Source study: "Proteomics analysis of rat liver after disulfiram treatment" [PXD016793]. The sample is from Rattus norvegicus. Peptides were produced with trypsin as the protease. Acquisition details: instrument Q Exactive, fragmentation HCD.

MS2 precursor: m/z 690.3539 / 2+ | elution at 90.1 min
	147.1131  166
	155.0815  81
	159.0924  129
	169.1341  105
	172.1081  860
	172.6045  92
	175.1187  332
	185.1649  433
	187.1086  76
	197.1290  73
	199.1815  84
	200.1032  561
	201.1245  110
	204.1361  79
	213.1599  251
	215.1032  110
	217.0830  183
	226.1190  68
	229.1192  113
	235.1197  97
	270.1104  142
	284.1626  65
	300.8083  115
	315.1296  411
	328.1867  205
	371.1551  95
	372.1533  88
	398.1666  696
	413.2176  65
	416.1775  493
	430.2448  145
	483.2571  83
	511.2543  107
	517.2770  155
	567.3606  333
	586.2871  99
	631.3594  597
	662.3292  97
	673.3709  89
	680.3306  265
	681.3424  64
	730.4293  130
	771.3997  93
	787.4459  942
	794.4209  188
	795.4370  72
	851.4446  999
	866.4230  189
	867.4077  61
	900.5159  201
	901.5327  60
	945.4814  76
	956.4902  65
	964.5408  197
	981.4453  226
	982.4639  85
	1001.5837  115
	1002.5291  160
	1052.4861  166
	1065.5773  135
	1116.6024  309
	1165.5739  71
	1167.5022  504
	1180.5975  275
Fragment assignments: 169.1341 -> int PV-CO, 172.1081 -> a2, 175.1187 -> y1, 197.1290 -> int PV, 200.1032 -> b2, 217.0830 -> int DT, 315.1296 -> b3, 398.1666 -> b4-H2O, 416.1775 -> b4, 511.2543 -> b5-H2O, 517.2770 -> y4-NH3, 567.3606 -> y5-CH4SO, 586.2871 -> b6, 631.3594 -> y5, 681.3424 -> p-H2O^2, 730.4293 -> y6-CH4SO, 787.4459 -> y7-CH4SO, 794.4209 -> y6, 851.4446 -> y7, 1001.5837 -> y9-CH4SO, 1065.5773 -> y9, 1116.6024 -> y10-CH4SO, 1180.5975 -> y10
Possible sequences:
- (cam)-AADTIGYPVM(ox)IR [medium, 70%]
Neutral mass: 1378.693 Da